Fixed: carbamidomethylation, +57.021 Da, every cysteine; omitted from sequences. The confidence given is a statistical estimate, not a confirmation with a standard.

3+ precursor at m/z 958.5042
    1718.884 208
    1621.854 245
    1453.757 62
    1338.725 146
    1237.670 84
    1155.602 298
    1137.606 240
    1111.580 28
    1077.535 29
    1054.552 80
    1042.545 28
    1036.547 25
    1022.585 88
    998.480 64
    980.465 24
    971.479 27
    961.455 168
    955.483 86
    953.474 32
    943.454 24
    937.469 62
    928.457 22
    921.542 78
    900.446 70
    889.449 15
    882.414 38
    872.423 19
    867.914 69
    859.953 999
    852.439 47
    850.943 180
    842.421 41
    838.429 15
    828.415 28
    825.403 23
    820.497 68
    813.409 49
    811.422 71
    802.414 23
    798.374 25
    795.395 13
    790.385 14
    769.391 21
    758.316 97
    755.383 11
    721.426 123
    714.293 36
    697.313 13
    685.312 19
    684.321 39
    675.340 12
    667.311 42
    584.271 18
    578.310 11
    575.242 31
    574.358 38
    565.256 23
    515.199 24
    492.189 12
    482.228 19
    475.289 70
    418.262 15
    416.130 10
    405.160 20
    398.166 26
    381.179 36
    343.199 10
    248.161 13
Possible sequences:
  LAASKPNADSVTPPADTTNTTVFVGGLTK (prob. 0.99)
Modifications: none | Calculated monoisotopic mass: 2872.4818 Da | Error: +3.1 ppm | Intensity explained: 72% | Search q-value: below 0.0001 | Neutral mass: 2872.491 Da | Order not shown by the fragments: L1-S4, K5-S10, P14-A15, T18-N19, G26-L27, T28-K29
Fragment matches: 248.161 = y2, 418.262 = y4, 475.289 = y5, 574.358 = y6, 721.426 = y7, 820.497 = y8, 921.542 = y9, 1022.585 = y10, 1237.670 = y12, 1338.725 = y13, 1453.757 = y14, 1621.854 = y16, 811.422 = y16(2+), 1718.884 = y17, 859.953 = y17(2+), 343.199 = b4, 955.483 = b10, 1054.552 = b11, 1155.602 = b12, 578.310 = b12(2+), 802.414 = y16-18(2+), 850.943 = y17-18(2+), 937.469 = b10-18, 1036.547 = b11-18, 1137.606 = b12-18, 381.179 = int PPAD, 398.166 = int PNAD, 482.228 = int PPADT, 584.271 = int PNADSV

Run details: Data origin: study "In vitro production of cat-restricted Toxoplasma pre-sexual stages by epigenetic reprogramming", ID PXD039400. The study covers Homo sapiens and Toxoplasma gondii RH. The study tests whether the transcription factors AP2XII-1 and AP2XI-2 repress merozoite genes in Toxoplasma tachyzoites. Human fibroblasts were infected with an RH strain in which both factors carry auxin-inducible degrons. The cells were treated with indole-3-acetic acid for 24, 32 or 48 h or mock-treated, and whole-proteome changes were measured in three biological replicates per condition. Digestion was done with trypsin. Analysis was carried out on Q Exactive HF.